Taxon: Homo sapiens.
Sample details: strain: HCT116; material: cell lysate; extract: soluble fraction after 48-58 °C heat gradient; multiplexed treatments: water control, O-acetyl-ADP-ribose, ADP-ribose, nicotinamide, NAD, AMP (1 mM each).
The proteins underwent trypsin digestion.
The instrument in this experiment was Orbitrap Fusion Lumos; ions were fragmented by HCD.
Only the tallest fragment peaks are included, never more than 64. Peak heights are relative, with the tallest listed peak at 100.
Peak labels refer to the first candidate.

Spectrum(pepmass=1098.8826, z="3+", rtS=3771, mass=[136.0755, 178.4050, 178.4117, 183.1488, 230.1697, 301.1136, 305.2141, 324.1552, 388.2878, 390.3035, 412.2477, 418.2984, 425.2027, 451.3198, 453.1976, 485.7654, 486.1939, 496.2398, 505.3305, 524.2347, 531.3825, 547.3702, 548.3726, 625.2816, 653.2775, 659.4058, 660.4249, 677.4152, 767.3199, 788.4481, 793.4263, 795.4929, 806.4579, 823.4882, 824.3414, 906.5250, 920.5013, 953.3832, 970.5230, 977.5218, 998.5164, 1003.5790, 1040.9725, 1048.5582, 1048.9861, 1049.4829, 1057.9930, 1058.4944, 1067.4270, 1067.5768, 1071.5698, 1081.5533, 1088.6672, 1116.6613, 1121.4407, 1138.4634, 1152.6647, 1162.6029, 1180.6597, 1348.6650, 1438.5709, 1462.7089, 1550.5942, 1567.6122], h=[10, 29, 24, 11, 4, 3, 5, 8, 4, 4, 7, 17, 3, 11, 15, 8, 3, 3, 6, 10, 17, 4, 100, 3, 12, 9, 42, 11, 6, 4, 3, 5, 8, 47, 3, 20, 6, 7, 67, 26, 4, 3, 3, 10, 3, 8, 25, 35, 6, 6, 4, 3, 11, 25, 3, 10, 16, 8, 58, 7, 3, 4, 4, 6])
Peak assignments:
136.0755  immonium Y
301.1136  internal ENG
305.2141  cleaved tag
324.1552  internal PPE
390.3035  a1
418.2984  b1
451.3198  y1
453.1976  internal PPEE
524.2347  internal PPEEA
531.3825  b2
548.3726  y2
653.2775  internal PPEEAE
659.4058  y3-H2O
660.4249  b3
677.4152  y3
788.4481  y4-H2O
795.4929  a4
806.4579  y4
823.4882  b4
906.5250  b5-CH4SO
920.5013  y5
970.5230  b5
977.5218  y6
1003.5790  b6-CH4SO
1048.5582  y7
1048.9861  y17-H2O++
1049.4829  y17-NH3++
1057.9930  y17++
1058.4944  y17++ iso1
1067.5768  b6
1116.6613  b7-CH4SO
1152.6647  a7
1162.6029  y8
1180.6597  b7
1348.6650  y10
1462.7089  y11
Candidate: (tmtpro)-LLEYM(ox)PLPPEEAENGENAGNEEPK(tmtpro) - 99%
Modified residues: a TMTpro tag on the N-terminus, oxidation on M5 and a TMTpro tag on K24
Elemental formula: C131[13C]14H226N30[15N]4O50S
Matched intensity: 78%
Bond coverage: 17 of 23
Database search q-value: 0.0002
Protein match: Apoptosis inhibitor 5 (API5, Q9BZZ5)
Protein positions: 314-337
Species: Homo sapiens
Residues whose order the peaks leave open: P8-E13, G15-E16